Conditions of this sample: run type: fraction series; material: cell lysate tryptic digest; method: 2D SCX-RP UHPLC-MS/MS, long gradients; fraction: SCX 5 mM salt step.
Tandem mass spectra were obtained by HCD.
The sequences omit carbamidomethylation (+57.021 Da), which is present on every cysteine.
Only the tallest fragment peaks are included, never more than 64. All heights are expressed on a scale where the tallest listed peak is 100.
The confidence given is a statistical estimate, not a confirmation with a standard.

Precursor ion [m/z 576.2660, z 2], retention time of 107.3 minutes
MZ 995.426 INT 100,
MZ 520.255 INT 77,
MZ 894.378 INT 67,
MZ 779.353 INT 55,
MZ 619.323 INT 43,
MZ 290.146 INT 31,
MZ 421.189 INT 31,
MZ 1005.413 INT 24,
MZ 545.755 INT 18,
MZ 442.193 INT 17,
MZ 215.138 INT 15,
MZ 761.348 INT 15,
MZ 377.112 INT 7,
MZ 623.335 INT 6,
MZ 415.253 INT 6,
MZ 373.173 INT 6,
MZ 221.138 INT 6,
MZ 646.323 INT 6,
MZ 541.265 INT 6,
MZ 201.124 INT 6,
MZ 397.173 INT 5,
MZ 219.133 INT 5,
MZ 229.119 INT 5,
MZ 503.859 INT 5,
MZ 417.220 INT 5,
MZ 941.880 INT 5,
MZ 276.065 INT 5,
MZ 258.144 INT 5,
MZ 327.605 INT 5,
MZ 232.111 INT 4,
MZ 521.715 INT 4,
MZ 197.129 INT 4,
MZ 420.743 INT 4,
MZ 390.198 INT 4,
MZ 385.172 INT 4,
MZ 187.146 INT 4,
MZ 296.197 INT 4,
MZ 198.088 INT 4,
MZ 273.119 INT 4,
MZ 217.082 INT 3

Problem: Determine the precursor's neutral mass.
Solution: First m/z − 1.00728, then × 2: 1150.517 Da.

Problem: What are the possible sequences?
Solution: [Carbamyl]-LTDCVVMRD 0.99

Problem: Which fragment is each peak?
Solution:
217.082: internal TD
258.144: b2
273.119: y2-NH3
276.065: internal DC
290.146: y2
373.173: b3
377.112: internal TDC
421.189: y3
520.255: y4
619.323: y5
761.348: y6-H2O
779.353: y6
894.378: y7
995.426: y8

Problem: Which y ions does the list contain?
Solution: y2, y3, y4, y5, y6, y7 and y8.

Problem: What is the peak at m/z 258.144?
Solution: What appears at m/z 258.144 is b2, namely the first 2 residues (LT), charge 1+.